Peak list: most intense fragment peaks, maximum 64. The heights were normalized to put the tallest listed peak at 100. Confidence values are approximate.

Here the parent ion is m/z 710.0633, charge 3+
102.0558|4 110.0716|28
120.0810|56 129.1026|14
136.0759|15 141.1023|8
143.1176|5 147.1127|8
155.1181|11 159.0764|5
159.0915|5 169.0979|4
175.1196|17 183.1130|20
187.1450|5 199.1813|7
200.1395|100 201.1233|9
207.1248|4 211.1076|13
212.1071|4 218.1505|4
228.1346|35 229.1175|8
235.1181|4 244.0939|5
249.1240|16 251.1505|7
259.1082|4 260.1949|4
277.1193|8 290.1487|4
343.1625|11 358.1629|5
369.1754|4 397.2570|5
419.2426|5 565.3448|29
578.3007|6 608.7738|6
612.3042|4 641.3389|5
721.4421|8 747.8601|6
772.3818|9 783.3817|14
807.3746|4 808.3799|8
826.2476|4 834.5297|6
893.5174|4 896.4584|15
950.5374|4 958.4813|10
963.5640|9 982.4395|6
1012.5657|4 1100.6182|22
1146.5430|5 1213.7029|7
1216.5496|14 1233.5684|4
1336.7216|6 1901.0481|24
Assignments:
- y1 +K, 147.1127
- y2 +I, 260.1949
- y3 +H, 397.2570
- y5 +PA, 565.3448
- y7 +GV, 721.4421
- y8 +I, 834.5297
- y9 +E, 963.5640
- y10 +H, 1100.6182
- y11 +I, 1213.7029
- y17++, 893.5174
- y18 +D, 1901.0481
- b2 +NL, 228.1346
- b3 +D, 343.1625
- y1-H2O, 129.1026
- b2-NH3, 211.1076
- a2, 200.1395
- int(PA-CO), 141.1023
- int(AS), 159.0764
- int(PA), 169.0979
- int(SI-H2O), 183.1130
- int(SI), 201.1233
- int(LD), 229.1175
- int(IH), 251.1505
- int(PAHI), 419.2426
- immonium E, 102.0558
- immonium H, 110.0716
Sequence: NLDASITSIIHEIGVPAHIK (firm)
Modifications: none
Molecular formula: C95H158N26O29
Theoretical neutral mass: 2127.1688 Da
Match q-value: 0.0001
Protein: Stage 0 sporulation protein A (spo0A, P06534)
Measured neutral mass: 2127.168 Da

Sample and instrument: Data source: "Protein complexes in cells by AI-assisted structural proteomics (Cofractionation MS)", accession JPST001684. Species sampled: Bacillus subtilis subsp. subtilis str. 168. Conditions of this sample: strain: 168. Proteins were subjected to digestion with trypsin. Spectra were acquired on Q Exactive.